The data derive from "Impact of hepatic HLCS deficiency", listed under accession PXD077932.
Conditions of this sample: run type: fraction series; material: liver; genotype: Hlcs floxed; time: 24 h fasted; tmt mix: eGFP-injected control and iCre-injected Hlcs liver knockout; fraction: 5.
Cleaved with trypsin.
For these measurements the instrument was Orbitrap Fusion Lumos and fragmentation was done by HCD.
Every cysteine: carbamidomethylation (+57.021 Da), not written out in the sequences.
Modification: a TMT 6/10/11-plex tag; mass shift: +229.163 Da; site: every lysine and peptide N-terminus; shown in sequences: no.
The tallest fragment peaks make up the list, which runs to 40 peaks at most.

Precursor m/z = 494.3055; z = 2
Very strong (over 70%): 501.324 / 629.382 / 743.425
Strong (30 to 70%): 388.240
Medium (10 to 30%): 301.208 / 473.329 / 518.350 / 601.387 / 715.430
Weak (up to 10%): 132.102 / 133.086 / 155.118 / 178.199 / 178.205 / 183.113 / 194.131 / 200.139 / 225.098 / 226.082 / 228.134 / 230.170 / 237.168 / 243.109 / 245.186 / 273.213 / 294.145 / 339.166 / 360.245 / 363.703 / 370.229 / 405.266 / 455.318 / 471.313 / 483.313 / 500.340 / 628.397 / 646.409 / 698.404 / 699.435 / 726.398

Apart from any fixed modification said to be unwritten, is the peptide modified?
No, none.

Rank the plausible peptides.
ASLQNLL, probability 0.99

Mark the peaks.
b4 (629.382), b5 (743.425), b3 (501.324), b2 (388.240), a5 (715.430), a3 (473.329), a4 (601.387), b1 (301.208), internal NL-CO (200.139), b2-H2O (370.229), b3-H2O (483.313), whole tag (230.170), a2 (360.245), b5-NH3 (726.398), y2 (245.186), a1 (273.213), y1 (132.102), internal QN (243.109), internal NL (228.134)

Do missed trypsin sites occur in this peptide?
The peptide contains none.

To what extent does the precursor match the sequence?
The calculated m/z equals 494.3054; accordingly, the error equals +0.1 ppm.

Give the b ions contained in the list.
b1, b2, b3, b4 and b5.